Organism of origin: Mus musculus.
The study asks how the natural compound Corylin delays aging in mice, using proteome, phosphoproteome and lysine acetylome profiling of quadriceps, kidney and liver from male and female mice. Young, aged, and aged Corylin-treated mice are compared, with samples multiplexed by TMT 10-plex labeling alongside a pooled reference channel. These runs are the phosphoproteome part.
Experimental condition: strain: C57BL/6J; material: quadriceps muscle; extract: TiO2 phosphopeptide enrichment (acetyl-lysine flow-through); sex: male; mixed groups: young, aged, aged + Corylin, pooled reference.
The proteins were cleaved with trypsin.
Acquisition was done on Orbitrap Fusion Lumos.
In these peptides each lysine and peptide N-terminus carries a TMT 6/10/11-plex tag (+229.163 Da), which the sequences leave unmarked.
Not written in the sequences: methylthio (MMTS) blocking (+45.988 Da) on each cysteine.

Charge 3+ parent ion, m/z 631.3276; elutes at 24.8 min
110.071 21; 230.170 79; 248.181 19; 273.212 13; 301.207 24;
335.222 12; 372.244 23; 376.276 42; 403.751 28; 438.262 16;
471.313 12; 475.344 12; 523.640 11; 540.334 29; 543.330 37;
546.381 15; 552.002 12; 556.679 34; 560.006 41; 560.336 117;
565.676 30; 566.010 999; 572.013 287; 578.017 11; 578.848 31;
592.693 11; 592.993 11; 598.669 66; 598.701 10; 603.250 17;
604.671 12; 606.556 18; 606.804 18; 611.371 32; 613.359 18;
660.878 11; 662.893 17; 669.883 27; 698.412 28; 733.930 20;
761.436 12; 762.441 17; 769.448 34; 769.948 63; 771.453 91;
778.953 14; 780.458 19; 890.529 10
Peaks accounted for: 110.071 immonium H | 230.170 intact tag | 273.212 a1 | 301.207 b1 | 335.222 y3 2+ | 372.244 b2 | 376.276 y1 | 403.751 y4 2+ | 438.262 y5-H3PO4 2+ | 471.313 b3 | 540.334 b4-H3PO4 | 543.330 y7-H3PO4 2+ | 578.848 y8-H3PO4 2+ | 598.669 precursor-H3PO4 3+ | 611.371 b5-H3PO4
Best hit: AAVS(ph)APLS(ph)HHRK
ID confidence: near certain, 99%
PTMs: phosphorylation on S4 and phosphorylation on S8 | Molecular formula: C71[13C]8H134N22[15N]2O25P2 | Calculated monoisotopic mass: 1890.9636 Da | Bond coverage: 6 of 11 | Protein: Histidine-rich calcium-binding protein (Hrc, Q9WVE4) | Protein's organism: Mus musculus | Observed mass: 1890.961 Da